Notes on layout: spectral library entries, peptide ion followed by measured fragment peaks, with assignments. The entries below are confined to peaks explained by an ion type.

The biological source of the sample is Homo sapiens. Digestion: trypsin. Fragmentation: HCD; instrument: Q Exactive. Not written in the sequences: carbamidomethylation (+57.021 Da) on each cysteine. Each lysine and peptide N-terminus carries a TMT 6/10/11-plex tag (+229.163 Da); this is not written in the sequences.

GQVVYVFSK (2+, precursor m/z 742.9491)
(230.170) 100 [whole tag];
(376.275) 50 [y(1)+];
(415.250) 46 [b(2)+];
(613.387) 45 [b(4)+];
(514.318) 43 [b(3)+];
(776.450) 32 [b(5)+];
(610.376) 29 [y(3)+];
(463.308) 23 [y(2)+];
(875.521) 22 [b(6)+];
(486.324) 21 [a(3)+];
(872.507) 21 [y(5)+];
(287.192) 21 [b(1)+];
(136.076) 20 [imm. Y];
(387.255) 17 [a(2)+];
(120.081) 17 [imm. F];
(709.445) 14 [y(4)+];
(971.577) 10 [y(6)+];
(748.454) 9 [a(5)+];
(1022.590) 9 [b(7)+];
(585.394) 8 [a(4)+];
(259.196) 5 [a(1)+];
(1071.646) 5 [y(7)+ isotope];
(362.207) 4 [VVY internal];
(263.138) 4 [VY internal];
(1070.641) 4 [y(7)+]
Probability correct: 99%

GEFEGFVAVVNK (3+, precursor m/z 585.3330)
(749.368) 100 [b(5)+];
(896.436) 85 [b(6)+];
(490.319) 68 [y(2)+];
(120.081) 58 [imm. F];
(589.388) 54 [y(3)+];
(868.441) 41 [a(6)+];
(230.170) 38 [whole tag];
(376.276) 28 [y(1)+];
(692.346) 20 [b(4)+];
(1066.541) 18 [b(8)+];
(688.456) 17 [y(4)+];
(995.506) 17 [b(7)+];
(759.494) 14 [y(5)+];
(416.235) 13 [b(2)+];
(563.303) 12 [b(3)+];
(473.292) 8 [y(2)-NH3+];
(171.113) 7 [VA internal];
(143.118) 7 [VA-CO internal];
(664.353) 5 [a(4)+];
(171.149) 5 [VV-CO internal];
(535.308) 4 [a(3)+];
(721.373) 3 [a(5)+];
(967.511) 3 [a(7)+];
(572.362) 3 [y(3)-NH3+];
(388.240) 3 [a(2)+];
(731.360) 2 [b(5)-H2O+];
(858.559) 2 [y(6)+];
(287.192) 2 [b(1)+];
(878.429) 2 [b(6)-H2O+];
(199.145) 2 [VV internal];
(545.294) 2 [b(3)-H2O+]
Probability correct: 99%